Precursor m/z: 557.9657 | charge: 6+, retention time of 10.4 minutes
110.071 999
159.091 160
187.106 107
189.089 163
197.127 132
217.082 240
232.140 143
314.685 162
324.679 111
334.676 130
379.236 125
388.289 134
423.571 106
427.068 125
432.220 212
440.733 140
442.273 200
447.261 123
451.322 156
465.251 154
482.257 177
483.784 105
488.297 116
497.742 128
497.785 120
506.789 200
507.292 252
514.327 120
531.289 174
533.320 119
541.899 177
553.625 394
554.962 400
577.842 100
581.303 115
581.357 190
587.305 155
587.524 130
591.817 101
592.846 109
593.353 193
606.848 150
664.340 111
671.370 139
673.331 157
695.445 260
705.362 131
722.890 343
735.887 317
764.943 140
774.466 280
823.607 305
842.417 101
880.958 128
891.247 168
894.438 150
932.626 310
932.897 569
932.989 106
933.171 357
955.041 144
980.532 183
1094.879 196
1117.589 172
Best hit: [TMTpro]-LQVEHTVTEEITDVDLVHAQIHVAEGR, probability 0.99
PTMs: a TMTpro tag on the N-terminus | Elemental formula: C139[13C]7H237N39[15N]2O48 | Calculated mass: 3341.7540 Da | Error: -1.0 ppm | Explained intensity: 41% | Backbone bonds with an ion: 14 of 26 | From protein: Pyruvate carboxylase, mitochondrial (PC, P11498) | Residues: 329-355 | Measured neutral mass: 3341.751 Da | Residues whose order the peaks leave open: L1-E4, H5-T6, V7-T8, D13-V14, D15-V17, A19-I21, A24-E25, G26-R27
Interpreted peaks:
110.071 999 imm(H)
159.091 160 unassigned
187.106 107 unassigned
189.089 163 unassigned
197.127 132 unassigned
217.082 240 unassigned
232.140 143 y2
314.685 162 unassigned
324.679 111 unassigned
334.676 130 y6^2
379.236 125 unassigned
388.289 134 unassigned
423.571 106 unassigned
427.068 125 unassigned
432.220 212 y4
440.733 140 unassigned
442.273 200 unassigned
447.261 123 b5-H2O^2
451.322 156 unassigned
465.251 154 unassigned
482.257 177 y13^3
483.784 105 unassigned
488.297 116 unassigned
497.742 128 unassigned
497.785 120 b6-H2O^2
506.789 200 b6^2
507.292 252 b6^2 13C
514.327 120 unassigned
531.289 174 y5
533.320 119 unassigned
541.899 177 unassigned
553.625 394 y15^3
554.962 400 prec-H2O^6
577.842 100 unassigned
581.303 115 unassigned
581.357 190 unassigned
587.305 155 y16^3
587.524 130 unassigned
591.817 101 unassigned
592.846 109 unassigned
593.353 193 unassigned
606.848 150 b8^2
664.340 111 unassigned
671.370 139 b9^2
673.331 157 unassigned
695.445 260 unassigned
705.362 131 unassigned
722.890 343 y13^2
735.887 317 b10^2
764.943 140 unassigned
774.466 280 b4
823.607 305 unassigned
842.417 101 unassigned
880.958 128 unassigned
891.247 168 unassigned
894.438 150 unassigned
932.626 310 unassigned
932.897 569 unassigned
932.989 106 unassigned
933.171 357 unassigned
955.041 144 unassigned
980.532 183 y9
1094.879 196 unassigned
1117.589 172 y10

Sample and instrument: Organism of origin: Homo sapiens. The sample: run type: fraction series; material: spinal cord tissue; extract: high-pH reversed-phase peptide fraction; fraction: 60. The proteins were cleaved with trypsin. Instrument used: Orbitrap Astral. Fragmentation used: HCD.